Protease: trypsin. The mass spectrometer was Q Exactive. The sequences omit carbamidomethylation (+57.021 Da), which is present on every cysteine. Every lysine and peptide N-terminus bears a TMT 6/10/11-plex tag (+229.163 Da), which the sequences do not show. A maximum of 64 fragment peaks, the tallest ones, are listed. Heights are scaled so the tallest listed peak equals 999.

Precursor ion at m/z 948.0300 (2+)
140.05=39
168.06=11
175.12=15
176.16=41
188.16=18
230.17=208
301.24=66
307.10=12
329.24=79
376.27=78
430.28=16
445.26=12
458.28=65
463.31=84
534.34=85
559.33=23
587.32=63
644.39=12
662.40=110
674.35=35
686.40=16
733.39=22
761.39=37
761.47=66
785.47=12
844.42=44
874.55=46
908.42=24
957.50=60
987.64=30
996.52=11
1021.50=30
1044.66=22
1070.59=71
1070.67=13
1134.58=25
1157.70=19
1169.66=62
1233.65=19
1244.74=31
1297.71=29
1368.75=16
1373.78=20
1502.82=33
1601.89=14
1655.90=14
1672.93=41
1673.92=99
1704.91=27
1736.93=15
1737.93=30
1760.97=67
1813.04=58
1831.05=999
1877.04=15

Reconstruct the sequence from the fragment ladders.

The neutral mass calculated from the precursor m/z 948.0300 and charge 2+ is 1894.045 Da.

y ladder (C-terminus first), start = water + proton (19.018):
y1 376.27: +357.25 = K(+229.16)
y2 463.31: +87.04 = S
y3 534.34: +71.03 = A
y4 662.40: +128.06 = Q
y5 761.47: +99.07 = V
y6 874.55: +113.08 = L/I
y7 987.64: +113.09 = L/I
From the last y ion to the intact peptide (MH+): 907.41 = a gap, not read here

From the N-terminus, the b series, with one proton (1.007) as its origin:
b1 329.24: +328.23 = V with the terminal +229.16
b2 458.28: +129.04 = E
b3 587.32: +129.04 = E
b4 674.35: +87.03 = S
b5 761.39: +87.04 = S
b6 908.42: +147.03 = M(+15.99)
b7 1021.50: +113.08 = L/I
b8 1134.58: +113.08 = L/I
b9 1233.65: +99.07 = V

The matched sequence, VEESSM[Oxidation]LLVQASK, has a theoretical mass of 1894.049 Da. The masses do not tell L from I, so that choice is not read from the ladders.

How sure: confident
Identified fragments: [(376.27, "y(1)"), (463.31, "y(2)"), (534.34, "y(3)"), (662.40, "y(4)"), (761.47, "y(5)"), (874.55, "y(6)"), (987.64, "y(7)"), (329.24, "b(1)"), (458.28, "b(2)"), (587.32, "b(3)"), (674.35, "b(4)"), (761.39, "b(5)"), (908.42, "b(6)"), (1021.50, "b(7)"), (1134.58, "b(8)"), (1233.65, "b(9)"), (644.39, "y(4)-H2O"), (1070.67, "y(8)-CH4SO"), (1157.70, "y(9)-CH4SO"), (1244.74, "y(10)-CH4SO"), (1373.78, "y(11)-CH4SO"), (1502.82, "y(12)-CH4SO"), (844.42, "b(6)-CH4SO"), (957.50, "b(7)-CH4SO"), (1070.59, "b(8)-CH4SO"), (1169.66, "b(9)-CH4SO"), (1297.71, "b(10)-CH4SO"), (1368.75, "b(11)-CH4SO"), (301.24, "a(1)"), (430.28, "a(2)"), (559.33, "a(3)"), (733.39, "a(5)"), (230.17, "tag ion")]